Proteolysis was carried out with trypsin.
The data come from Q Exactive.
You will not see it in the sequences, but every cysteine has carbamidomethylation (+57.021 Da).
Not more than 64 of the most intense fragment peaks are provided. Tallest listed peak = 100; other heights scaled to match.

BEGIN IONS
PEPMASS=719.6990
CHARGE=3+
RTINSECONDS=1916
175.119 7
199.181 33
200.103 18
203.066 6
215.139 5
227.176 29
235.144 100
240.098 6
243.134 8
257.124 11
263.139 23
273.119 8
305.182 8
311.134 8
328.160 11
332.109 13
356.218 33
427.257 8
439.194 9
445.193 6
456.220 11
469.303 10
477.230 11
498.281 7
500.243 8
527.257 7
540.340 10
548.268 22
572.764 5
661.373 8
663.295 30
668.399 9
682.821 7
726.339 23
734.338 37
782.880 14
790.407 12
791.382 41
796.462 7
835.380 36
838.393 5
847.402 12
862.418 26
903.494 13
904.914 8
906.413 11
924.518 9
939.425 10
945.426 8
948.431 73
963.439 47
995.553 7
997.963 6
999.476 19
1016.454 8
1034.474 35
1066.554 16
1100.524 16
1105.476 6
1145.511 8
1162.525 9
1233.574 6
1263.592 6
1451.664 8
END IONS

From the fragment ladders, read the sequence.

From precursor m/z 719.6990 and charge 3+, the neutral mass comes to 2156.075 Da.

y ladder, starting at 19.018 for water plus a proton, read from the C-terminus:
y ion 305.182: +286.164 = a gap (residues unknown)
y ion 477.230: +172.048 = tentatively D + G, order unknown
y ion 548.268: +71.038 = A
y ion 663.295: +115.027 = D
y ion 734.338: +71.043 = A
y ion 835.380: +101.042 = T
y ion 906.413: +71.033 = A
y ion 963.439: +57.026 = G
y ion 1034.474: +71.035 = A
y ion 1162.525: +128.051 = Q
y ion 1233.574: +71.049 = A
Subtract the last y ion from the whole peptide (MH+): 923.51 = a gap (residues unknown)

In the b series, reading runs from the N-terminus and begins at a proton (1.007):
b2 227.176: +226.169 = a gap consistent with L/I + L/I
b3 356.218: +129.042 = E
b4 469.303: +113.085 = L/I
b5 540.340: +71.037 = A
b6 668.399: +128.059 = Q
b7 796.462: +128.063 = Q
b8 924.518: +128.056 = Q
b9 995.553: +71.035 = A

These steps get as far as [226.169]ELAQQQAQAGATADA[172.048][286.164], leaving the gaps open. L stands for leucine or isoleucine, which have the same mass.

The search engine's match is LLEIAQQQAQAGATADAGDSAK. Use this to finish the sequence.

Gap 226.169 -> LL (226.168)
Gap 172.048 -> GD (172.048)
Gap 286.164 -> SAK (286.164)
The whole peptide comes to 2156.071 Da, against 2156.075 measured.

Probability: 99%
Assignments:
a_2: 199.181
int AQ: 200.103
int DS: 203.066
int LE-CO: 215.139
b_2: 227.176
int LE: 243.134
int QQ: 257.124
y_3: 305.182
int AQQ: 328.160
b_3: 356.218
int LEIA: 427.257
int AQQQ: 456.220
b_4: 469.303
y_5: 477.230
b_5: 540.340
y_6: 548.268
y_13-H2O(2+): 572.764
y_7: 663.295
b_6: 668.399
y_8: 734.338
b_7: 796.462
y_9: 835.380
y_10: 906.413
b_8: 924.518
y_11-H2O: 945.426
y_11: 963.439
b_9: 995.553
y_12: 1034.474
y_13-NH3: 1145.511
y_13: 1162.525
y_14: 1233.574
Probably co-isolated: YVSDELSTYTHAGPGNQYR, charge 3, m/z 720.00; its peaks: y_1 175.119, b_2 263.139, y_7 791.382, y_8 862.418, y_9 999.476, y_10 1100.524, y_11 1263.592, y_13 1451.664